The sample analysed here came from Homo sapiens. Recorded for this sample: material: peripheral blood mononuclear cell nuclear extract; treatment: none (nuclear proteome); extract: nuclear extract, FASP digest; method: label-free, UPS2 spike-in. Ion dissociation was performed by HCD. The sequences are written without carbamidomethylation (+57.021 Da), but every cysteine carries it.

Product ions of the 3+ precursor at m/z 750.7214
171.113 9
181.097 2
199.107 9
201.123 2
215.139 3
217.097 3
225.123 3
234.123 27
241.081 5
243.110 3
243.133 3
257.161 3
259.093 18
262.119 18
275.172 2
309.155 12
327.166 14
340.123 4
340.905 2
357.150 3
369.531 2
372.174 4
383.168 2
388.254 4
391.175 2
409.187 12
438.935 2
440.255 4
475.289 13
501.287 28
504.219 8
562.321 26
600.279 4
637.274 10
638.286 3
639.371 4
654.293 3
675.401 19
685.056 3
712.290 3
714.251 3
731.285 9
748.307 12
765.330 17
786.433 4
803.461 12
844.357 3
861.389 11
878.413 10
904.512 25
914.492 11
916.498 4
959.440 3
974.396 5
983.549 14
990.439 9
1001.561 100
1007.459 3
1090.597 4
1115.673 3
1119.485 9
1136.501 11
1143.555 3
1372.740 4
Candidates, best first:
1. NFFNNQIEELPTQISSLQK (0.99)
Modifications: none
Chemical formula: C100H156N26O33
Theoretical neutral mass: 2249.1328 Da
Error: +4.2 ppm
Protein: Ras suppressor protein 1 (RSU1, Q15404)
Residues: 69-87
Neutral mass: 2249.142 Da
Order not shown by the fragments: N1-F2, Q18-K19
Annotated peaks: y9+ 1001.561 | y9++ 501.287 | a2+ 234.123 | y5+ 562.321 | y8+ 904.512 | y6+ 675.401 | int. EE 259.093 | b2+ 262.119 | b6+ 765.330 | y9-H2O+ 983.549 | int. PTQ 327.166 | y4+ 475.289 | y7+ 803.461 | b3+ 409.187 | int. PTQ-H2O 309.155 | b6-NH3+ 748.307 | b9+ 1136.501 | b7-NH3+ 861.389 | b7+ 878.413 | b5+ 637.274 | b9-NH3+ 1119.485 | b8-NH3+ 990.439 | int. PT-CO 171.113 | int. PT 199.107 | int. FNNQ 504.219 | int. EE-H2O 241.081 | y3+ 388.254 | y12+ 1372.740 | y7-NH3+ 786.433 | int. IEE 372.174 | int. NQ 243.110 | b8+ 1007.459 | int. IE-H2O 225.123 | int. NNQ 357.150 | int. IE-CO 215.139 | int. IE 243.133 | y2-H2O+ 257.161 | b3-H2O+ 391.175 | y2+ 275.172 | int. PT-H2O 181.097 | int. IS 201.123